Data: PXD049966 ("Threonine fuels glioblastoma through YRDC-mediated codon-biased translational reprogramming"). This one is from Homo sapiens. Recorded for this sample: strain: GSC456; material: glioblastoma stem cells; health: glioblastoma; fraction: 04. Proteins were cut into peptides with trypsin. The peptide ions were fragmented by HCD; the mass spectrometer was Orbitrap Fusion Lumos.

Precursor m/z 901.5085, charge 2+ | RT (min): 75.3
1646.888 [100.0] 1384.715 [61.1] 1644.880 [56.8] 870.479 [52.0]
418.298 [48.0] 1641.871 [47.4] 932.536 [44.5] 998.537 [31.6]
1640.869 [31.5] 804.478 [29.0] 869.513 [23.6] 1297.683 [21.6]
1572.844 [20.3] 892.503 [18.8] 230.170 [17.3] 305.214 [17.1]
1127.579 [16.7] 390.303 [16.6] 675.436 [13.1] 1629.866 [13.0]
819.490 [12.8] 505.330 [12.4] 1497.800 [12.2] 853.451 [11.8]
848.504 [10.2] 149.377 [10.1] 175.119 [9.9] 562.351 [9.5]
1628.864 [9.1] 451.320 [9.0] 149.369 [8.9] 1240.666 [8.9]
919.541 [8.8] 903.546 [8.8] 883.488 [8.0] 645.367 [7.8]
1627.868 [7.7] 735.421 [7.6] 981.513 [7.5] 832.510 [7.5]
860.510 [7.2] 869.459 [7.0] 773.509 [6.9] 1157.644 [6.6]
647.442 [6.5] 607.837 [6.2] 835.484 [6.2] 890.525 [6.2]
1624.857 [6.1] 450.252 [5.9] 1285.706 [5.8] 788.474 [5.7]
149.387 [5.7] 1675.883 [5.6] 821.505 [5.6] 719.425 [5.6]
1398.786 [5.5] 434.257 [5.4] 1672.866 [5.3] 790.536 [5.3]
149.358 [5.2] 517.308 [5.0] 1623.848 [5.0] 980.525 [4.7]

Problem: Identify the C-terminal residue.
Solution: R (arginine).

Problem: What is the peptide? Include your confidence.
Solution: [+304.2071]-LSGLEQPQGALQTR
Confidence: 0.99
Competing matches: none found

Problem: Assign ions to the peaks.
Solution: y1 at 175.119; y4 at 517.308; y6 at 645.367; y8 at 870.479; y9 at 998.537; y10 at 1127.579; y11 at 1240.666; y12 at 1297.683; y13 at 1384.715; b1 at 418.298; b2 at 505.330; b3 at 562.351; b4 at 675.436; b5 at 804.478; b6 at 932.536; b8 at 1157.644; b10 at 1285.706; b11 at 1398.786; y8-NH3 at 853.451; y9-H2O at 980.525; y9-NH3 at 981.513; a1 at 390.303; a4 at 647.442; precursor-H2O++ at 892.503; cleaved tag at 305.214

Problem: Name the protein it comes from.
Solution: WD repeat-containing protein 74 (WDR74, Q6RFH5), residues 360 to 373.

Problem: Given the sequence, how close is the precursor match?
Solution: Theory gives m/z 901.5082; the error is then +0.3 ppm.

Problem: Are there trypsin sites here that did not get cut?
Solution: None were missed.